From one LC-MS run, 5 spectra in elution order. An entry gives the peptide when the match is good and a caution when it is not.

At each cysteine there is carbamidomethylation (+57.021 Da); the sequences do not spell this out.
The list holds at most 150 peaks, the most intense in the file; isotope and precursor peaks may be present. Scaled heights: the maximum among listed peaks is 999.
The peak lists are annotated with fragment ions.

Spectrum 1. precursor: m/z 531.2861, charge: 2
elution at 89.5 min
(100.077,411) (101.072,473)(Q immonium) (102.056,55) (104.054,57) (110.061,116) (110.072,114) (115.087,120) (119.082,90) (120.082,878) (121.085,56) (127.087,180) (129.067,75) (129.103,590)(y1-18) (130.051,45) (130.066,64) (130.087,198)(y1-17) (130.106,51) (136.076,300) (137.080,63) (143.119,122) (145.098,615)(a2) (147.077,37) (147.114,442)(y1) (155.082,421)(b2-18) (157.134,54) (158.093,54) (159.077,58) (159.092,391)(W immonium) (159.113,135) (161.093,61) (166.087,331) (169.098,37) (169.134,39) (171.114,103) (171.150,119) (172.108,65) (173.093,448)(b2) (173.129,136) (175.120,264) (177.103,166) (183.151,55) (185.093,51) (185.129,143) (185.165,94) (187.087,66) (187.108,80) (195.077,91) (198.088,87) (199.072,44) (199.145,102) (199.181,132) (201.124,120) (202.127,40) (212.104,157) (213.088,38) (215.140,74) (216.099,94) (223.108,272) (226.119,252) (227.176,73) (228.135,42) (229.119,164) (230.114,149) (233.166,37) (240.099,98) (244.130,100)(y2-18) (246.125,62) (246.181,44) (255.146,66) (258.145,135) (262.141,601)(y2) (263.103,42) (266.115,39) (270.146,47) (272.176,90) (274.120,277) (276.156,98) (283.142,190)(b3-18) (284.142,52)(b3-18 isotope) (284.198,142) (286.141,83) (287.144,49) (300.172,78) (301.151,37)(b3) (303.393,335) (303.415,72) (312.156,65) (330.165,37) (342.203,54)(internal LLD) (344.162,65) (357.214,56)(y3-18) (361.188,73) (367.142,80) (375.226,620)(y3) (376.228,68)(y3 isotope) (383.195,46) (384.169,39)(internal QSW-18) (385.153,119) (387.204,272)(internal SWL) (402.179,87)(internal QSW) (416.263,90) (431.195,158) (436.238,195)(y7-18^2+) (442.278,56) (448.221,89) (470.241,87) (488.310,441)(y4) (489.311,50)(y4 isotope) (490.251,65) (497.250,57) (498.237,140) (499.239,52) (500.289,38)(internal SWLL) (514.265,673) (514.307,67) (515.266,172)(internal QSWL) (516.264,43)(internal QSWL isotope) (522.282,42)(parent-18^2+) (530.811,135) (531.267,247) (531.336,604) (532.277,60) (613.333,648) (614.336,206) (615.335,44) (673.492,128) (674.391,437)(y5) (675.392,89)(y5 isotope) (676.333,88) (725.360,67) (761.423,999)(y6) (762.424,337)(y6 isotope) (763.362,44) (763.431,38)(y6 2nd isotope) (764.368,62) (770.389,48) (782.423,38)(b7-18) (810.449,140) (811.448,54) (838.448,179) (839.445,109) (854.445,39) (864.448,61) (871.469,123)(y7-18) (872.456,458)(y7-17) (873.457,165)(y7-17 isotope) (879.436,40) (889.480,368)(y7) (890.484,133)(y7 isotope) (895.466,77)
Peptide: ATQSWLLDK - 99%

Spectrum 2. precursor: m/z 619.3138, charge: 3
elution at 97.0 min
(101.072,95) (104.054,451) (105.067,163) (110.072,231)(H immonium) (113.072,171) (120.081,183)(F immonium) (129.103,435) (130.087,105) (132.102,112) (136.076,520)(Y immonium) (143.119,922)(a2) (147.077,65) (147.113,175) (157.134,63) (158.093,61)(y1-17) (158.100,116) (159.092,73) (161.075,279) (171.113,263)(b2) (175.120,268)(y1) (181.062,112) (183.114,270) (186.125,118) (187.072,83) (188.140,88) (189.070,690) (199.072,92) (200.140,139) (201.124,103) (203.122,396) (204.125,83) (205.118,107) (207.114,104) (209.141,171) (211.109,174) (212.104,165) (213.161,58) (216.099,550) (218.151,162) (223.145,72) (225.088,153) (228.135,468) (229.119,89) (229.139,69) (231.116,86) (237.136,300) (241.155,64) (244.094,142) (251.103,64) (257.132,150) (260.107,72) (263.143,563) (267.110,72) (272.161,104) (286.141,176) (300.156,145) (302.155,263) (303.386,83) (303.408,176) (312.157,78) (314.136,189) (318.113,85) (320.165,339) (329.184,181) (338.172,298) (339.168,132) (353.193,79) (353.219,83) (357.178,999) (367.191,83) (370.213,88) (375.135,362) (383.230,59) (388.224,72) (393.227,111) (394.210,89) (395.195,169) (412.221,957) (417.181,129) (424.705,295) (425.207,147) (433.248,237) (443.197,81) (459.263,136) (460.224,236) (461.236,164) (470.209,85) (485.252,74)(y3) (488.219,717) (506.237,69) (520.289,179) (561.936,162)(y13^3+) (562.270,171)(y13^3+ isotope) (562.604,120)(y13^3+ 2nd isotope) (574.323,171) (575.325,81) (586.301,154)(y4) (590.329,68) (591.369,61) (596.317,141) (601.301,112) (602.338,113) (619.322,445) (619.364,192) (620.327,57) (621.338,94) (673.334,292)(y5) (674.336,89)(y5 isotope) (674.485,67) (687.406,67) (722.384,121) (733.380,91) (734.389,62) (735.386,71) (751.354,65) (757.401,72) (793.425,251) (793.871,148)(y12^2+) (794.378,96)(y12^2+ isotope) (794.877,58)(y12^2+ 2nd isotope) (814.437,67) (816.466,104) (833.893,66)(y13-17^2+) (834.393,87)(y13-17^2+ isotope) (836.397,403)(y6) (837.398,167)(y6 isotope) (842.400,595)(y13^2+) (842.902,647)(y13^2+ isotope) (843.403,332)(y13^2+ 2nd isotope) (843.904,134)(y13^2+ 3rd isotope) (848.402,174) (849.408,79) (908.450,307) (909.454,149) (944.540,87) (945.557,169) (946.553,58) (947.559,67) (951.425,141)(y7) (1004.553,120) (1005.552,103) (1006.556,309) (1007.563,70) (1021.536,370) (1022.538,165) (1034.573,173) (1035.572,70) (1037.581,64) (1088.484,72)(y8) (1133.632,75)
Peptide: GLPNIRDHDYSTYFR at M+2 - 80%

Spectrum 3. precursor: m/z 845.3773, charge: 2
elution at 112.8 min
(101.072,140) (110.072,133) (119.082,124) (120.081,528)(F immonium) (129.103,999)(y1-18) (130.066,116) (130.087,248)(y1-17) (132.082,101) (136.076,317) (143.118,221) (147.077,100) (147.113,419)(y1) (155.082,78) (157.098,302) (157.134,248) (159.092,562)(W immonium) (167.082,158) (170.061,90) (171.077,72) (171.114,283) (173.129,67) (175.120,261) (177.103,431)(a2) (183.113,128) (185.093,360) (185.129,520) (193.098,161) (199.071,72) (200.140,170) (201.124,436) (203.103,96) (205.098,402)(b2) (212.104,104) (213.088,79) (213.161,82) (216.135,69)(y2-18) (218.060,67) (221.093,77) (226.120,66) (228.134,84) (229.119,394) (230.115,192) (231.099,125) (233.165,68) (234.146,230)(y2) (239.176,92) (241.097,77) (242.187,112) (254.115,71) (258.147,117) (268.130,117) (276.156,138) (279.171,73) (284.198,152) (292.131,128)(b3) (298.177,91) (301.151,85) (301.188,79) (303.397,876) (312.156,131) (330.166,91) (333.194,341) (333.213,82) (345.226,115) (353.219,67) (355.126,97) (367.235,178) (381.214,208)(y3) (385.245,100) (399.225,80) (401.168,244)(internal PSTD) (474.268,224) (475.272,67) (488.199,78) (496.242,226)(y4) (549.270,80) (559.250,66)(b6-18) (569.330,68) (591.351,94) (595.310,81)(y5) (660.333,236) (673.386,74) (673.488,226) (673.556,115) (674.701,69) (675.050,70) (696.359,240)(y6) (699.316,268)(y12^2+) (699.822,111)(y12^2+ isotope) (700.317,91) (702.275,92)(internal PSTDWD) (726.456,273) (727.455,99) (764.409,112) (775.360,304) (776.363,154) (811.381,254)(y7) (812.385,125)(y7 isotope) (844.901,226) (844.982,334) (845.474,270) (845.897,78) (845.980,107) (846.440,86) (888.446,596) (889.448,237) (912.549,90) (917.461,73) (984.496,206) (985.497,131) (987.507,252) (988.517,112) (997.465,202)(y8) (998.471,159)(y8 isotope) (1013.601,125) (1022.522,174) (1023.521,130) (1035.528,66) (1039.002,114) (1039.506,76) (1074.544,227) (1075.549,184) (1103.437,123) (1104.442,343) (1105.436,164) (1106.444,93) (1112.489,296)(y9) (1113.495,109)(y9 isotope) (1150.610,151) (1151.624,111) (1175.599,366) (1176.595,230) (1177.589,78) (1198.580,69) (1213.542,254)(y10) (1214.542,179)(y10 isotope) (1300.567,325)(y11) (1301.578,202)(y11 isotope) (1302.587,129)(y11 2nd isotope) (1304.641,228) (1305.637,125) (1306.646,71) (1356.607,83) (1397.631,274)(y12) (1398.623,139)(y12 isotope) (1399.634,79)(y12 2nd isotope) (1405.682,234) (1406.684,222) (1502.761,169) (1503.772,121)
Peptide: GFSPSTDWDTVDFSK at M+1 - 99%

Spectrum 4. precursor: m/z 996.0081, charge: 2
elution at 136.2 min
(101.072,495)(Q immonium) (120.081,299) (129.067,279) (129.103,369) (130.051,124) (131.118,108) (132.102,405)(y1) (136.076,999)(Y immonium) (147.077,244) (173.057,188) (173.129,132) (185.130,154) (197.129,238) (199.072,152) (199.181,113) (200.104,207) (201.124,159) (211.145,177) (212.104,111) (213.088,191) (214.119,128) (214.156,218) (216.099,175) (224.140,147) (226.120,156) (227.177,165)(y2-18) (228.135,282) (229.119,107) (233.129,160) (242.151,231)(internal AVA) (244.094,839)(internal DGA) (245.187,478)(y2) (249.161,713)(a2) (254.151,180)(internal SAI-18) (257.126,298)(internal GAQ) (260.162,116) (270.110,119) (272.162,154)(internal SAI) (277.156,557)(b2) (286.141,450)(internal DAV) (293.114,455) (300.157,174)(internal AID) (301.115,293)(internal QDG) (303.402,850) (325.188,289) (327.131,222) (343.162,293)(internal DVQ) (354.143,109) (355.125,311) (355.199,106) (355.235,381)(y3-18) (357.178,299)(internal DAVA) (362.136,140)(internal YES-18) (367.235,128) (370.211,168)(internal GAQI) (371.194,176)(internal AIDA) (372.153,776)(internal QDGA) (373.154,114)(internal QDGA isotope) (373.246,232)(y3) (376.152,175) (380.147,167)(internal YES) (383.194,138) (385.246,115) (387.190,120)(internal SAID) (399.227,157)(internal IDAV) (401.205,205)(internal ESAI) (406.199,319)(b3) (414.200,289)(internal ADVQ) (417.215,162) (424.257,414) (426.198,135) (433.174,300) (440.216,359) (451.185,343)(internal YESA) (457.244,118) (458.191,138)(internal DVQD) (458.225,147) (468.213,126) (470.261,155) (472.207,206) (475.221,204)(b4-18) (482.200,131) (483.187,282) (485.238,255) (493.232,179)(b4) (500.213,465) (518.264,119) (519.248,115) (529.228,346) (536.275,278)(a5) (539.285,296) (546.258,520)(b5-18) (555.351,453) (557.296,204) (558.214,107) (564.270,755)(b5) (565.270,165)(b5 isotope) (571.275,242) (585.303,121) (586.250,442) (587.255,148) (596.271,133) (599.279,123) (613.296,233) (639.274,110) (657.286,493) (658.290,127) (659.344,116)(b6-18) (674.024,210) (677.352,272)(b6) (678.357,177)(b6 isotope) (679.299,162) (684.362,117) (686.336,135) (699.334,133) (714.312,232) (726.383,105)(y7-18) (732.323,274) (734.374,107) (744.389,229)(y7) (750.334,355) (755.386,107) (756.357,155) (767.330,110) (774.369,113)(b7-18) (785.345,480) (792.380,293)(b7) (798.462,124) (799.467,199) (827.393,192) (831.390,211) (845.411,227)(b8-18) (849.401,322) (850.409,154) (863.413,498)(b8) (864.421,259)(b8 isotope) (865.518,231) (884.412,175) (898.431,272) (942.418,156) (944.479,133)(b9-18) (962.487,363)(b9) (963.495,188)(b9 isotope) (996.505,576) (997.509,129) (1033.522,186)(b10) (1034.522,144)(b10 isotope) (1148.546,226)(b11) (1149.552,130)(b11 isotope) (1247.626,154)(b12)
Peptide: IYESAIDAVADVQDGAQIL - 99%

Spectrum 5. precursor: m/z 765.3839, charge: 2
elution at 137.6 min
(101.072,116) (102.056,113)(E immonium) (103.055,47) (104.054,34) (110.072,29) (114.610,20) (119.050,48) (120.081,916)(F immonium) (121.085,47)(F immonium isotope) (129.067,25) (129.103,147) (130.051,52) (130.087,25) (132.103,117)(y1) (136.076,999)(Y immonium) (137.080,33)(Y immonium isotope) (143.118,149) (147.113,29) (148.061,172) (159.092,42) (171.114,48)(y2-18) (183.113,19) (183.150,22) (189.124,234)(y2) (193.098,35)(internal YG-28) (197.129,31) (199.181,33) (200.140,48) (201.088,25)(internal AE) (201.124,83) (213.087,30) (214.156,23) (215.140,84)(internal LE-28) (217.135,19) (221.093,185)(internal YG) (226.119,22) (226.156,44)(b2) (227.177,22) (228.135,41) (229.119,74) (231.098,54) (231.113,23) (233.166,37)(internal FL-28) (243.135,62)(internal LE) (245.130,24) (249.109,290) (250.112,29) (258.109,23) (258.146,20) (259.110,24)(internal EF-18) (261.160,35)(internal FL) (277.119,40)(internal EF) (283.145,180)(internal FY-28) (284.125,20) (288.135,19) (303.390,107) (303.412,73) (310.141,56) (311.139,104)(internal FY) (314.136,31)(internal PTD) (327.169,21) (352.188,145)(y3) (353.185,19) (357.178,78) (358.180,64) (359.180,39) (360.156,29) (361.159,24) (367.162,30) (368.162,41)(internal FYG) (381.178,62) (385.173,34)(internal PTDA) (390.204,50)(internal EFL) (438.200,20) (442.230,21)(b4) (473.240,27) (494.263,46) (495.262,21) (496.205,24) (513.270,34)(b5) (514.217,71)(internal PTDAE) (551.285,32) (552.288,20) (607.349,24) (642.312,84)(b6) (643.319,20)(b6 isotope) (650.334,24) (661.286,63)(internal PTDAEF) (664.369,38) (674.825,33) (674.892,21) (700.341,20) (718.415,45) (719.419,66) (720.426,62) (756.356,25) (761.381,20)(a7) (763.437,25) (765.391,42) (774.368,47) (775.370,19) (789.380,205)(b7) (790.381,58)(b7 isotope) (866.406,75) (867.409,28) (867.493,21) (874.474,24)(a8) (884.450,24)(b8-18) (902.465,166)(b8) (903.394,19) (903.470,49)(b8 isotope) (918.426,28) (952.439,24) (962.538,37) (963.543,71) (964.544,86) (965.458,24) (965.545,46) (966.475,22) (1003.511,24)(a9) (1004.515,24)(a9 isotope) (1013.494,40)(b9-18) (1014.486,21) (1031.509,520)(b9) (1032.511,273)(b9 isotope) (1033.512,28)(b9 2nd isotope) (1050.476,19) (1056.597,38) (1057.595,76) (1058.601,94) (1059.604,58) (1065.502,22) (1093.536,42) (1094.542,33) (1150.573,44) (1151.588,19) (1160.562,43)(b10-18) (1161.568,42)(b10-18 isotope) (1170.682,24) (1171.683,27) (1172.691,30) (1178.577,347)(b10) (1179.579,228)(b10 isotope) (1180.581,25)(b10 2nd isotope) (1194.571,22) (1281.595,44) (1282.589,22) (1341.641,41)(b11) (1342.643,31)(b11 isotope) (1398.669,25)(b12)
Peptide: KPTDAEFLEFYGL - 99%

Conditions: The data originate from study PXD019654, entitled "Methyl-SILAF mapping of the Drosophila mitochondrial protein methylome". Organism of origin: Drosophila melanogaster. Larvae grown on holidic food with light or isotope-labelled serine; total larval proteins reduced, alkylated, trypsin-digested, desalted on C18; LC-MS/MS on Q Exactive HF. The enzyme used for digestion was trypsin. The method of fragmentation was HCD.